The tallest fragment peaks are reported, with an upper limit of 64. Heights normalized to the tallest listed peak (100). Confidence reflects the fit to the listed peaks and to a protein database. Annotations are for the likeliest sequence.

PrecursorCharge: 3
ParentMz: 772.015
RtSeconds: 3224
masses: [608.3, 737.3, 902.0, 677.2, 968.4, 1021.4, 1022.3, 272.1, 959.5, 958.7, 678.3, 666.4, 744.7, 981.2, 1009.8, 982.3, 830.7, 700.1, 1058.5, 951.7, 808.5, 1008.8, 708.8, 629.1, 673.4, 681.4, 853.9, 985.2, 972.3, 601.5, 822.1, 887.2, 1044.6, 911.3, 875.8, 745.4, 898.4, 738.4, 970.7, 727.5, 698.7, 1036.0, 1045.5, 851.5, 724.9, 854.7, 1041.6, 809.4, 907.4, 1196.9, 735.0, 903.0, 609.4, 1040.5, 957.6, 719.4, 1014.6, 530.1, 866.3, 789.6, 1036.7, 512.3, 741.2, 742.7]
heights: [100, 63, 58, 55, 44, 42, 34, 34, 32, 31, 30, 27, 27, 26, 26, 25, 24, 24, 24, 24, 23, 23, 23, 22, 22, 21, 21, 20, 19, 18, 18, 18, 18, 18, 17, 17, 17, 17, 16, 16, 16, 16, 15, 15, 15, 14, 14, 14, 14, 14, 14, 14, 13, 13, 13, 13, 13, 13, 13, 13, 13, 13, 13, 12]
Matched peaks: 272.1 [y2 +PR] | 608.3 [y5 +GKC[Trioxidation]] | 737.3 [y6 +E] | 808.5 [y7 +A] | 968.4 [y8 +C[Carbamidomethyl]] | 629.1 [y10++ +C[Carbamidomethyl]Q] | 742.7 [y12++ +EV] | 822.1 [y14++ +SA] | 902.0 [y15++ +C[Carbamidomethyl]] | 958.7 [y16++ +L] | 1044.6 [y18++ +AT] | 512.3 [b5] | 830.7 [b8 +C[Carbamidomethyl]SA] | 959.5 [b9 +E] | 1058.5 [b10 +V] | 530.1 [b10++] | 789.6 [b14++] | 853.9 [b15++ +E] | 719.4 [y6-H2O] | 609.4 [y5 iso1] | 738.4 [y6 iso1] | 809.4 [y7 iso1]
Candidate: LLATLC[Carbamidomethyl]SAEVC[Carbamidomethyl]QC[Carbamidomethyl]AEGKC[Trioxidation]PR
Conf.: leaning

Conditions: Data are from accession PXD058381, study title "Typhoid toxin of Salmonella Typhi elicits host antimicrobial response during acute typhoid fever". The material is from Homo sapiens. Conditions of this sample: material: blood plasma, immunodepleted of 14 abundant proteins. enzyme=trypsin. These are CID spectra acquired on LTQ Orbitrap Elite. Low-resolution MS/MS; allow 0.5 m/z on fragment masses.